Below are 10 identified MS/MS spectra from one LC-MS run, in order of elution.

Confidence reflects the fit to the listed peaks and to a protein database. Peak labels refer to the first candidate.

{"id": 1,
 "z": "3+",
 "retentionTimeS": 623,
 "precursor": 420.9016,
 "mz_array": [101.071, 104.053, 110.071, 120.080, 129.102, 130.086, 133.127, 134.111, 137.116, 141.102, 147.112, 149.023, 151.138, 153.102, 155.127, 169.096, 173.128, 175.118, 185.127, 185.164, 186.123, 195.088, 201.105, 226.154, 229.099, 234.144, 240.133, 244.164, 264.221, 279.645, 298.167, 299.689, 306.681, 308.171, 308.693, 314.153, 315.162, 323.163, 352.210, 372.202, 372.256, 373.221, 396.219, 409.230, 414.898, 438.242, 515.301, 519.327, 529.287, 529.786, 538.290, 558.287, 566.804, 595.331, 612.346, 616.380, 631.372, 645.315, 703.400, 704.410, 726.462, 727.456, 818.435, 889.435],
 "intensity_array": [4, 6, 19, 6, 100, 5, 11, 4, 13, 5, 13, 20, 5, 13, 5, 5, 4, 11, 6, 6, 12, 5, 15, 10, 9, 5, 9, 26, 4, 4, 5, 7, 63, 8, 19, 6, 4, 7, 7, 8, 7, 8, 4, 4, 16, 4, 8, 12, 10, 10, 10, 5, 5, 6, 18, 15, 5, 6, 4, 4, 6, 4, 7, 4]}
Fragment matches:
y1-H2O 129.10
y2 244.16
y5(2+) 308.69
p-H2O(3+) 414.90
y5 616.38
y1 147.11
y4 519.33
b2 186.12
y9(2+) 538.29
y2-H2O 226.15
y9-H2O(2+) isotope 529.79
y9-H2O(2+) 529.29
int PFK 373.22
y6(2+) 352.21
b6(2+) 323.16
y3 372.26
y7 818.44
b6-H2O(2+) 314.15
b6 645.32
immonium F 120.08
b5 558.29
b2-NH3 169.10
y1-NH3 130.09
b5(2+) 279.65
b8 889.44
y6 703.40
b3 315.16
Proposed sequence: GKEKDSPFKPK
Reliability: high
Alternatives: none in contention
Chemical formula: C57H93N15O17; Share of listed intensity explained: 50%; Protein: Retinoblastoma-binding protein 5 (RBBP5, Q15291)

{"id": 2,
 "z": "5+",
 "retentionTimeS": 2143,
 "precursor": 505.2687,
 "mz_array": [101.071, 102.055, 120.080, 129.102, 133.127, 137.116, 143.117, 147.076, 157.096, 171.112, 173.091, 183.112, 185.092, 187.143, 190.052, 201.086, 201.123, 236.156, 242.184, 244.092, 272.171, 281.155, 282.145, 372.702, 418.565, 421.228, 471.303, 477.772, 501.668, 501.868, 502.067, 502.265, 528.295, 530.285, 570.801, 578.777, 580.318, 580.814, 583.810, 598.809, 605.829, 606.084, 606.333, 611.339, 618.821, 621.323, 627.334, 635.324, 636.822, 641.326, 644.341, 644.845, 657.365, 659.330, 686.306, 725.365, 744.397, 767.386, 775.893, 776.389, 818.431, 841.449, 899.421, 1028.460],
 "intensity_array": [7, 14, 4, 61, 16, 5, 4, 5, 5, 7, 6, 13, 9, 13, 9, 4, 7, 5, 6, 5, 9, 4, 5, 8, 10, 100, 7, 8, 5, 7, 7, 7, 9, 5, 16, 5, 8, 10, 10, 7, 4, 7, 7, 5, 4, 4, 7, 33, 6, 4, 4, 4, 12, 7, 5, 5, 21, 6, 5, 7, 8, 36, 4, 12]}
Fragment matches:
y8(2+) 421.23
int VG-CO 129.10
y8 841.45
b12(2+) 635.32
y7 744.40
b11(2+) 570.80
immonium E 102.06
y6 657.37
y12(3+) 418.57
y10(2+) 528.30
int PS 185.09
y2 272.17
y7(2+) 372.70
y9(2+) 477.77
p-NH3(5+) 501.87
b15-NH3(2+) 776.39
y4 471.30
p-NH3(5+) isotope 502.07
int AV 171.11
p-NH3(5+) 2nd isotope 502.27
int EA-CO 173.09
b2 242.18
int GDA 244.09
b14-H2O(2+) 725.37
b15-H2O(2+) 775.89
int VG 157.10
p-H2O(5+) 501.67
y4(2+) 236.16
int EA 201.09
y8(3+) 281.16
int AV-CO 143.12
Proposed sequence: IKGDAVGRVDEEPTTLPSGEAKPR
Reliability: fairly high
Alternatives: none in contention
Chemical formula: C107H180N32O38; Share of listed intensity explained: 66%; Protein: WASH complex subunit 2A (WASHC2A, Q641Q2)

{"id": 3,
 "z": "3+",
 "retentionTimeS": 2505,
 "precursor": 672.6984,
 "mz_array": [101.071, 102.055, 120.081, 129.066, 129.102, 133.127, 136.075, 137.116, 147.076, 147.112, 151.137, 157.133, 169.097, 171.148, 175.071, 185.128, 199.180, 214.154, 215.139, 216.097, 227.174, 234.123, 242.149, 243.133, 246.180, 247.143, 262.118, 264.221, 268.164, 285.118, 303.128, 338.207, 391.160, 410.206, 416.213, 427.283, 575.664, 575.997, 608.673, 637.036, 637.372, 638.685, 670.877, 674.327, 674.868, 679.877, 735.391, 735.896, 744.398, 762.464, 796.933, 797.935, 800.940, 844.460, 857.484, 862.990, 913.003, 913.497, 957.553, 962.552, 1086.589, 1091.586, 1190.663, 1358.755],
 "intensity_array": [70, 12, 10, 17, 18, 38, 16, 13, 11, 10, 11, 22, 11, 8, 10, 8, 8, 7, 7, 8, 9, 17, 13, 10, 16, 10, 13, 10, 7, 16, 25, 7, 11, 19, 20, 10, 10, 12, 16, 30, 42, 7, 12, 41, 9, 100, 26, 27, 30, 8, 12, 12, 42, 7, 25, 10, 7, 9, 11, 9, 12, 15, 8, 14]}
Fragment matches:
y12(2+) 679.88
immonium Q 101.07
y14(2+) 800.94
y13(2+) 744.40
y13-H2O(2+) isotope 735.90
y13-H2O(2+) 735.39
b3 303.13
y15(2+) 857.48
b4 416.21
y1-H2O 129.10
b3-H2O 285.12
y2 246.18
y9 1091.59
y12 1358.76
y12-H2O(2+) 670.88
immonium E 102.06
a2 147.08
b2 175.07
y1 147.11
y16-NH3(2+) isotope 913.50
y8 962.55
y10 1190.66
y16-NH3(2+) 913.00
int PAV 268.16
Proposed sequence: SSQLLEPAVEETTKKEVK
Reliability: high
Alternatives: none in contention
Chemical formula: C87H150N22O32; Share of listed intensity explained: 49%; Protein: Protein ELYS (AHCTF1, Q8WYP5)

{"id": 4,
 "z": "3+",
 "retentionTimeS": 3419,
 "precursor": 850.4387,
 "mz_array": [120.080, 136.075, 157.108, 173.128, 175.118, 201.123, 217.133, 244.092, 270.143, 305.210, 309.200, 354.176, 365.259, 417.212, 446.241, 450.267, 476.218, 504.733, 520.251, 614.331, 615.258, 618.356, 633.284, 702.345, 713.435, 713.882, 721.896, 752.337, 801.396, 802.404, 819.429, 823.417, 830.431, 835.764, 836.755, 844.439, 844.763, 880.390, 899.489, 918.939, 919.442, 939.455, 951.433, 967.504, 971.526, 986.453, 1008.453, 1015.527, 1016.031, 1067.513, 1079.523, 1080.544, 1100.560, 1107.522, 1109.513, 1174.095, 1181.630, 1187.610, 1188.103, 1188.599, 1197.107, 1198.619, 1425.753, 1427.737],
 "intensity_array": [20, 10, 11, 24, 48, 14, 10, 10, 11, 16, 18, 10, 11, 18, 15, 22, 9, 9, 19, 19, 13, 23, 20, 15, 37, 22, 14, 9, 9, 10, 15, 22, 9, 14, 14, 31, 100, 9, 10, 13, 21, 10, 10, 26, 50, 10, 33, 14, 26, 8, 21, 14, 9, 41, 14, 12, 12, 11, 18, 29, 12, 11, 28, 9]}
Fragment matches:
p-NH3(3+) 844.76
y1 175.12
b11 1107.52
y7 713.44
b10 1008.45
p-H2O(3+) 844.44
y24-NH3(2+) 1188.60
y14-NH3 1425.75
y21(2+) isotope 1016.03
b18(2+) isotope 919.44
a11 1079.52
immonium F 120.08
b4 520.25
b24(2+) 1188.10
y14(2+) 721.90
y21(2+) 1015.53
b18(2+) 918.94
y12-NH3 1181.63
y24(2+) 1197.11
y1-H2O 157.11
y19(2+) 899.49
immonium Y 136.08
b9 951.43
b10(2+) 504.73
b6 752.34
b8 880.39
b9(2+) 476.22
Proposed sequence: RAYETMAGAGVPFSANGRPLASGIR
Reliability: fairly high
Alternatives: none in contention
Chemical formula: C110H177N35O33S; Share of listed intensity explained: 52%; Protein: Metastasis-associated protein MTA2 (MTA2, O94776)

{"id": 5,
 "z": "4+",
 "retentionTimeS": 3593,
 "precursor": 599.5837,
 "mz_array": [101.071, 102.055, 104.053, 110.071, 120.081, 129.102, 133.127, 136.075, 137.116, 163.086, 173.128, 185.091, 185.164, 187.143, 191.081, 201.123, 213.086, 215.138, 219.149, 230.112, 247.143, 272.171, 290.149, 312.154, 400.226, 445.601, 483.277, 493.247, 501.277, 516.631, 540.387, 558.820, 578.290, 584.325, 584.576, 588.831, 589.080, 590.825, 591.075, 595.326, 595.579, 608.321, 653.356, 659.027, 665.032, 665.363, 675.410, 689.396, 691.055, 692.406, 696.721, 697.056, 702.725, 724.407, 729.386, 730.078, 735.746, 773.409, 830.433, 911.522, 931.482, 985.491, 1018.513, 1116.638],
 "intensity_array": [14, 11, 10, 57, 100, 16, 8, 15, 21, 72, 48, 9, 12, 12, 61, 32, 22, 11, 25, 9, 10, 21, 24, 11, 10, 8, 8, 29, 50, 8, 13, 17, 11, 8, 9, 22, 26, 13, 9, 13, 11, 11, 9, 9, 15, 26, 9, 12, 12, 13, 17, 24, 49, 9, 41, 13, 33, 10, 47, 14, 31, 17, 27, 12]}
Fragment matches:
immonium F 120.08
a1 163.09
b1 191.08
immonium H 110.07
y4 501.28
y18(3+) 702.73
int VT-CO 173.13
y7 830.43
y6 729.39
y19(3+) 735.75
int VT 201.12
y8 931.48
y9 1018.51
y17(3+) isotope 665.36
b2 290.15
y2 272.17
y17(3+) 665.03
immonium Q 101.07
p-NH3(4+) 595.33
int LT-CO 187.14
b11(2+) 689.40
int LT 215.14
immonium E 102.06
y10(2+) 578.29
p-NH3(4+) isotope 595.58
y3 400.23
int TQ 230.11
b12-NH3(2+) 724.41
Proposed sequence: [Carbamyl]-FVIKRPELLTHSTTEVTQPR
Reliability: high
Alternatives: none in contention
Chemical formula: C106H175N31O32; Share of listed intensity explained: 63%; Protein: General transcription factor II-I (GTF2I, P78347)

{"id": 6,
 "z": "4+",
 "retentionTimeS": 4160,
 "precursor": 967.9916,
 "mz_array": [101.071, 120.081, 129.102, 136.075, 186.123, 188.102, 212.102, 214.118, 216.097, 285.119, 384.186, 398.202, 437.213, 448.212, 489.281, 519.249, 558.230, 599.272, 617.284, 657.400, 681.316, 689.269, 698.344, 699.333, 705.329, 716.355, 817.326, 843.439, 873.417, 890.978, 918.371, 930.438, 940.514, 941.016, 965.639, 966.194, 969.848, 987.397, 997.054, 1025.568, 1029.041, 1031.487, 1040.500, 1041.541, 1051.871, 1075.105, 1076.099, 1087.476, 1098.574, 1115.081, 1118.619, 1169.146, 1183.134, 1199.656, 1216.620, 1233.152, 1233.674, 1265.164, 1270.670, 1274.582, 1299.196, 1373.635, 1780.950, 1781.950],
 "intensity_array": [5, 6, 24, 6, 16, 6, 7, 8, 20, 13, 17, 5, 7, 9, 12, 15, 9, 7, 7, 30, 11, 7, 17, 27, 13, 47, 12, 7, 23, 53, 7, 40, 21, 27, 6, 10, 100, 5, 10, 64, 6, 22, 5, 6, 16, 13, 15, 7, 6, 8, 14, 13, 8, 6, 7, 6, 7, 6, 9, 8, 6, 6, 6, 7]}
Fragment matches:
y20(2+) 1025.57
y17(2+) 890.98
b7 716.36
y5 657.40
y18(2+) isotope 941.02
b7-NH3 699.33
y1-H2O 129.10
y18(2+) 940.51
b2 216.10
b7-H2O 698.34
b4-H2O 384.19
y30(3+) 1051.87
int NV-CO 186.12
y22(2+) 1118.62
y21(2+) 1075.11
y23(2+) 1169.15
b3-H2O 285.12
y19(2+) 997.05
y12 1270.67
int PNMSQ 558.23
int NV 214.12
y17 isotope 1781.95
b6 617.28
b6-H2O 599.27
int PN 212.10
int PNMSQM 689.27
a2 188.10
y17 1780.95
y11 1199.66
y24(2+) 1233.15
y10 1098.57
int PTQA 398.20
immonium Q 101.07
Proposed sequence: NTSVTNVPNMSQMQTSVGIVPTQAIATGPTADPEKRK
Reliability: fairly high
Alternatives: none in contention
Chemical formula: C162H274N48O57S2; Share of listed intensity explained: 57%; Protein: CREB-binding protein (CREBBP, Q92793)

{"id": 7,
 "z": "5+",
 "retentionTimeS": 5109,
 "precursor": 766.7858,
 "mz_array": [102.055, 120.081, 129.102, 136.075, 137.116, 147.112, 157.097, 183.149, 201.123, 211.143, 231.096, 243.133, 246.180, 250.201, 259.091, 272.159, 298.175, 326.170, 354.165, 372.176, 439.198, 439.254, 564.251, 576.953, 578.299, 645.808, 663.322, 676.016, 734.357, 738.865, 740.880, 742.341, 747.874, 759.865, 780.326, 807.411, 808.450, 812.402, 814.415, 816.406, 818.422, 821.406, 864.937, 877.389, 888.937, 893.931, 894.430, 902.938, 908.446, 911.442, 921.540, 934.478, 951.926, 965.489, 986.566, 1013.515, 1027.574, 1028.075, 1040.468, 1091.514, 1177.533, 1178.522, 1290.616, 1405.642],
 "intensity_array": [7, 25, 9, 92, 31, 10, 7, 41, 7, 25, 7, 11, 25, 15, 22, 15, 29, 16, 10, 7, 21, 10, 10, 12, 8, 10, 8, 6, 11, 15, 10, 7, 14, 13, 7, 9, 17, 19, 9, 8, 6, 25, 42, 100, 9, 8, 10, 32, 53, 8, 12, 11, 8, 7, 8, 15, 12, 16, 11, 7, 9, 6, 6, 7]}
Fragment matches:
immonium Y 136.08
y15(2+) 908.45
y14(2+) 864.94
int PI-CO 183.15
b15(2+) 902.94
int PIS 298.18
y2 246.18
int PI 211.14
b14(2+) 821.41
immonium F 120.08
b2 259.09
b14-H2O(2+) 812.40
b13-H2O(2+) 738.87
y17(2+) 1013.52
b13(2+) 747.87
y12(2+) 759.87
y14(3+) 576.95
int EI 243.13
y8 1040.47
y1 147.11
int PIID 439.25
b15-NH3(2+) 894.43
y10(2+) 645.81
b3-H2O 354.17
y9 1177.53
y1-H2O 129.10
b15-H2O(2+) 893.93
y13(2+) 816.41
b3 372.18
a2 231.10
a1 102.06
y11 1405.64
int IS 201.12
y17(3+) 676.02
y10 1290.62
Proposed sequence: EEIEATKNHVLETFYPISPIIDLHEC[Carbamidomethyl]NIYDVK
Reliability: high
Alternatives: none in contention
Chemical formula: C173H265N41O55S; Share of listed intensity explained: 61%; Protein: Large ribosomal subunit protein mL37 (MRPL37, Q9BZE1)

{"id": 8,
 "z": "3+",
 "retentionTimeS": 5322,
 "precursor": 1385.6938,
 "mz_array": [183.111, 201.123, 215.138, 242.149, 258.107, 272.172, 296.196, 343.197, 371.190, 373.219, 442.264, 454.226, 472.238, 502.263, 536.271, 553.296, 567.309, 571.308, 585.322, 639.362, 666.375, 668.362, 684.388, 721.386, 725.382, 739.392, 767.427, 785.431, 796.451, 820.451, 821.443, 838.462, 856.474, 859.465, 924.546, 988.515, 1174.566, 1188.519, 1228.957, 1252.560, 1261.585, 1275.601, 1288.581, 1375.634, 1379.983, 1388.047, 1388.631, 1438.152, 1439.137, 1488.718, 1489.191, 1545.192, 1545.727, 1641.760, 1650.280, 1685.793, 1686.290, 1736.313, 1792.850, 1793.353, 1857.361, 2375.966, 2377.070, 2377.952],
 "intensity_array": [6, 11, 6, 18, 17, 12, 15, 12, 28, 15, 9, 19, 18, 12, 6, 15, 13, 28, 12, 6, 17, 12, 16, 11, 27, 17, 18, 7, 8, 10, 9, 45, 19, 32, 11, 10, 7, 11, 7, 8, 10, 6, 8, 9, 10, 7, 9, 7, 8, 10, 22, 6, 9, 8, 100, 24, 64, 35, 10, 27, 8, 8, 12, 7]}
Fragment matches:
y30(2+) 1650.28
y31(2+) isotope 1686.29
b8-H2O 838.46
y32(2+) 1736.31
y7 859.47
b5 571.31
int IQE 371.19
y33(2+) isotope 1793.35
y31(2+) 1685.79
b8 856.47
int TIQE 472.24
b7-H2O 767.43
int IQ 242.15
int QE 258.11
b6-H2O 666.38
b6 684.39
b5-H2O 553.30
b3-H2O 296.20
y3 373.22
y4 502.26
int TIQ 343.20
y2 272.17
y21(2+) 1188.52
b2 201.12
y8 988.52
y11 1261.59
y27(2+) 1488.72
p-NH3(3+) 1379.98
y33(2+) 1792.85
y12 1375.63
b4 442.26
y30-NH3(2+) 1641.76
y34(2+) 1857.36
y22(2+) 1252.56
b7 785.43
y10 1174.57
y26(2+) 1438.15
y28(2+) 1545.19
int TI 215.14
b2-H2O 183.11
Proposed sequence: VTIQELTAPLLTTAQAKPGETQEEETNSGEEPFIETPR
Reliability: fairly high
Alternatives: none in contention
Chemical formula: C179H288N46O67; Share of listed intensity explained: 74%; Protein: Beclin-1 (BECN1, Q14457)

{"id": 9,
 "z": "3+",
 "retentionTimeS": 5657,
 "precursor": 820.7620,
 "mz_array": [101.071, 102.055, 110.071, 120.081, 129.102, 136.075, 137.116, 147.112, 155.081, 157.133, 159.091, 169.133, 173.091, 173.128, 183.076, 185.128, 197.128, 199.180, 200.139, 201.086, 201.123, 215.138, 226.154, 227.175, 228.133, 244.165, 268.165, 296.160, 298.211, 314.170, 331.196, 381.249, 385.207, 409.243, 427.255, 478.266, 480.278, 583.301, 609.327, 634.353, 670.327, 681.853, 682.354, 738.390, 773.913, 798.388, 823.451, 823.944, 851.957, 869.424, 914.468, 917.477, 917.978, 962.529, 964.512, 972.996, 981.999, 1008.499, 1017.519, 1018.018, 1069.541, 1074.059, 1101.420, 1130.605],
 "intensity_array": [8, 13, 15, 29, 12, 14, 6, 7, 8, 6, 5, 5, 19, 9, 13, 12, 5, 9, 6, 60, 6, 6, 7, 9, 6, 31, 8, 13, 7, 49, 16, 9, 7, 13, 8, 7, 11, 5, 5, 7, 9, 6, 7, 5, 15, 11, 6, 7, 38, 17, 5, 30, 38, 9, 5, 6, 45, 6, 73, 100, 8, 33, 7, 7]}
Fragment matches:
y20(2+) isotope 1018.02
y20(2+) 1017.52
b2 201.09
b3 314.17
y19(2+) 982.00
y17(2+) 851.96
y18(2+) isotope 917.98
y21(2+) 1074.06
y2 244.17
y18(2+) 917.48
immonium F 120.08
a2 173.09
y3 331.20
y15(2+) 773.91
b4-H2O 409.24
a1 102.06
b3-H2O 296.16
b2-H2O 183.08
y1-H2O 129.10
int AL 185.13
b16-NH3(2+) 798.39
b5-H2O 480.28
int LL-CO 199.18
int LL 227.18
y10 962.53
b4 427.26
y22(2+) 1130.61
int ALL 298.21
y4 478.27
y1 147.11
y2-H2O 226.15
y13(2+) isotope 682.35
y6 634.35
y19-H2O(2+) 973.00
int TL 215.14
y16(2+) 823.45
y13(2+) 681.85
int AL-CO 157.13
int GVA 228.13
y14(2+) 738.39
int TL-H2O 197.13
b9 914.47
b6-H2O 609.33
Proposed sequence: EALLAEMGVAIREDGGTLGVFSPK
Reliability: high
Alternatives: none in contention
Chemical formula: C108H178N28O35S; Share of listed intensity explained: 83%; Protein: Kinesin-like protein KIF1B (KIF1B, O60333)

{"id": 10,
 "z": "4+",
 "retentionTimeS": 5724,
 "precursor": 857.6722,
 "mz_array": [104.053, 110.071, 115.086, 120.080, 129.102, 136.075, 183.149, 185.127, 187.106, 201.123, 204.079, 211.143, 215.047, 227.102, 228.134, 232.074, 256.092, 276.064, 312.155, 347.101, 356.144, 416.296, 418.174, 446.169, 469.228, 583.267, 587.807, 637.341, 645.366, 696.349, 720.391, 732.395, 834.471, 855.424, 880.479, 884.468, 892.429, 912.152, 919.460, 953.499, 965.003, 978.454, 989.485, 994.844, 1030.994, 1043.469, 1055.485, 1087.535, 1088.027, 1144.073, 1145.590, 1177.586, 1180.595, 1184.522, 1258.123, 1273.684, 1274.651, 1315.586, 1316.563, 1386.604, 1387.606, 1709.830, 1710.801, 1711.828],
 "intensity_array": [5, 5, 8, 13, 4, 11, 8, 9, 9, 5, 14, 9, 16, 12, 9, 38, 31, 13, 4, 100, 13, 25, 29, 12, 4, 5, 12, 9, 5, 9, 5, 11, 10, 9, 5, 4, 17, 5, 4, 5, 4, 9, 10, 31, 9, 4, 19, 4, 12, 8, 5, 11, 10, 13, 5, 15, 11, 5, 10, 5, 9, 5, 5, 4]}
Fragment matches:
b3 347.10
b2 232.07
y26(3+) 994.84
a4 418.17
y3 416.30
y9 1055.49
y8 892.43
a2 204.08
int C[Carbamidomethyl]D 276.06
int PEE 356.14
y10 1184.52
int PE 227.10
b4 446.17
y7 732.40
immonium Y 136.08
y18(2+) 1030.99
int LA 185.13
int PL 211.14
int PEELNI 696.35
y15(2+) 855.42
int LN 228.13
y20(2+) 1144.07
int PL-CO 183.15
immonium H 110.07
immonium M 104.05
y12 1386.60
y15 1709.83
y11 1315.59
int PEELN 583.27
y6 645.37
y19(2+) 1087.54
y24(3+) 919.46
int DVP 312.16
int PEEL 469.23
y1-H2O 129.10
Proposed sequence: AC[Carbamidomethyl]DVPEELNILIHDVPLLAMEYC[Carbamidomethyl]SGGDLRK
Reliability: high
Alternatives: none in contention
Chemical formula: C148H239N39O48S3; Share of listed intensity explained: 65%; Protein: Inhibitor of nuclear factor kappa-B kinase subunit alpha (CHUK, O15111)

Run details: Species of origin: Homo sapiens. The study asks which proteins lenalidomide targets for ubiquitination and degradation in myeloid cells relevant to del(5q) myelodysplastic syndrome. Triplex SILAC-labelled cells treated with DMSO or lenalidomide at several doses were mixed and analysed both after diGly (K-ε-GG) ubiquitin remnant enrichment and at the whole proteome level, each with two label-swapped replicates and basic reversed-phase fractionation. Sample conditions: extract: whole proteome; method: triplex SILAC (light/medium/heavy), basic reversed-phase fractionation, Q Exactive; silac mix: light lenalidomide 1 uM, medium lenalidomide 10 uM, heavy DMSO; fraction: 16. Protease for the digest: trypsin. MS2 fragmentation method: HCD.